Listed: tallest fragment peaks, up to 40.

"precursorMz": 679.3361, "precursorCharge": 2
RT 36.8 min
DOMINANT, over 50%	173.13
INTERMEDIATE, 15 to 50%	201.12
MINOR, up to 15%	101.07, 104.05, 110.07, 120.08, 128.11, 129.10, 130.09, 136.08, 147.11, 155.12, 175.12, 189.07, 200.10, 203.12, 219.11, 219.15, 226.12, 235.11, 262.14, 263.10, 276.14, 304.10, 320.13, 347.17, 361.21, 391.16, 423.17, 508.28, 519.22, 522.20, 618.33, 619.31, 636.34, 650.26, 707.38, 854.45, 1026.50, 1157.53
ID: TVMGDFAQFVDK (prob. 99%)
Modified residues: none
Calculated mass: 1356.6384 Da
Error: +14.2 ppm
Bond coverage: 9 of 11
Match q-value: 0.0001
Protein: Albumin (Alb, P02770)
Protein's organism: Rattus norvegicus
Measured neutral mass: 1356.658 Da
Peaks accounted for: 101.07 (imm(Q)); 104.05 (imm(M)); 120.08 (imm(F)); 129.10 (y1-H2O); 130.09 (y1-NH3); 147.11 (y1); 173.13 (a2); 189.07 (internal MG); 200.10 (internal AQ); 201.12 (b2); 219.11 (internal FA); 235.11 (internal DF-CO); 262.14 (y2); 263.10 (internal DF); 276.14 (internal QF); 304.10 (internal MGD); 320.13 (internal GDF); 347.17 (internal FAQ); 361.21 (y3); 391.16 (internal GDFA); 508.28 (y4); 618.33 (y5-H2O); 619.31 (y5-NH3); 636.34 (y5); 707.38 (y6); 854.45 (y7); 1026.50 (y9); 1157.53 (y10)

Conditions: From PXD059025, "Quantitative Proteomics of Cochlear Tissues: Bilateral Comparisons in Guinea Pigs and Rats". Species listed for the study: Rattus norvegicus and Cavia porcellus. Experimental condition: run type: fraction series; material: cochlea (whole tissue); health: healthy; extract: SDS-PAGE in-gel trypsin digest; fraction: gel slice 4. The digest was prepared with trypsin. Instrument: Q Exactive; fragmentation: HCD.